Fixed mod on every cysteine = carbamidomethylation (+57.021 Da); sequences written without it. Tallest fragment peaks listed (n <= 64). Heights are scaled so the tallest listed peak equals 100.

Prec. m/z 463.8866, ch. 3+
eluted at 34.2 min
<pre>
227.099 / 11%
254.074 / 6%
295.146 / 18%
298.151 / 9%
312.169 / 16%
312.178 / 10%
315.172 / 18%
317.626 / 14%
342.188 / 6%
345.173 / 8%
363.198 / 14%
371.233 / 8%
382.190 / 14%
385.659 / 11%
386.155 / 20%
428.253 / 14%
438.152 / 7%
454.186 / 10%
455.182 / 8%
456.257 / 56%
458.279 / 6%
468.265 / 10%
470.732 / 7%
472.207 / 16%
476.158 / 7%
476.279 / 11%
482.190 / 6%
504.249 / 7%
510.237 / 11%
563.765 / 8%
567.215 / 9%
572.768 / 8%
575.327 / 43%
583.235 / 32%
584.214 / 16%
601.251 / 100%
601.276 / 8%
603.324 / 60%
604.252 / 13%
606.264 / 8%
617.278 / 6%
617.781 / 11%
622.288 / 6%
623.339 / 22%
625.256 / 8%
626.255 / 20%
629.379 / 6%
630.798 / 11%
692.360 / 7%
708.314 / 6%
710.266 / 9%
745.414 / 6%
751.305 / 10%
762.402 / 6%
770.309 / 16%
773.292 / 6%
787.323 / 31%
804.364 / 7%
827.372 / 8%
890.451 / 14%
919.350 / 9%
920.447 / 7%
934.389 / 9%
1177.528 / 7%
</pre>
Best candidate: GRELFWECHR
Posterior probability: 0.99
Modified residues: only the fixed ones
Chemical formula: C61H88N20O16S
Theoretical neutral mass: 1388.6408 Da
Intensity explained: 48%
Bonds covered: 5 of 9
Protein match: RagB/SusD domain protein (Fjoh_1406, A5FK32)
Residues: 470-479
Stretches of unproven order: G1-L4, H9-R10
Assigned peaks: {"y2-NH3": 295.146, "y2": 312.178, "a3": 315.172, "y5-NH3^2": 385.659, "y3-NH3": 455.182, "b4": 456.257, "y3": 472.207, "int. WEC": 476.158, "a5": 575.327, "y4-H2O": 583.235, "y4": 601.251, "b5": 603.324, "y5-NH3": 770.309, "y5": 787.323, "y6": 934.389}

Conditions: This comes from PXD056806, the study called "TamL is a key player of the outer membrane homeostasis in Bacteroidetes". Organism of origin: Flavobacterium johnsoniae. Experimental condition: medium: CYE medium. The peptides result from digestion with trypsin. The peptides were measured on timsTOF Pro.